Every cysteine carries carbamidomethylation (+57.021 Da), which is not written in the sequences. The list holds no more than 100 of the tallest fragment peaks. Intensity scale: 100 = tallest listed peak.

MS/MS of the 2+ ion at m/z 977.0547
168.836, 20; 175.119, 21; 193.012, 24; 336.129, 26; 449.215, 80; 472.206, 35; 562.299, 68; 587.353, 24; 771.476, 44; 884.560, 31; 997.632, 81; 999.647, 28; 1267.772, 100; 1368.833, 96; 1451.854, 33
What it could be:
1) LDENLTGNVLLLAGELIR [0.90]
PTMs: none; Calculated monoisotopic mass: 1952.0942 Da; Mass error: +0.3 ppm; Explained intensity: 61%; Bond coverage: 8 of 17; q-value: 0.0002; Protein: HEAT repeat-containing protein 1 homolog (toe-1, Q23495); Residues: 1133-1150; Protein's organism: Caenorhabditis elegans; Residues whose order the peaks leave open: L1-N4, G7-V9, L12-A13, G14-I17
Assigned peaks: 175.12 is y1; 587.35 is y5; 771.48 is y7; 884.56 is y8; 997.63 is y9; 1267.77 is y12; 1368.83 is y13; 472.21 is b4

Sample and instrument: Material from Caenorhabditis elegans was analysed. Sample conditions: material: whole animals, neuronal proteins labelled by TurboID; genotype: pkc-1(nj3) loss of function; pan-neuronal TurboID; time: young adult; extract: streptavidin-enriched proteins, total peptides. The digesting enzyme was trypsin. The instrument in this experiment was Q Exactive HF; ions were fragmented by HCD.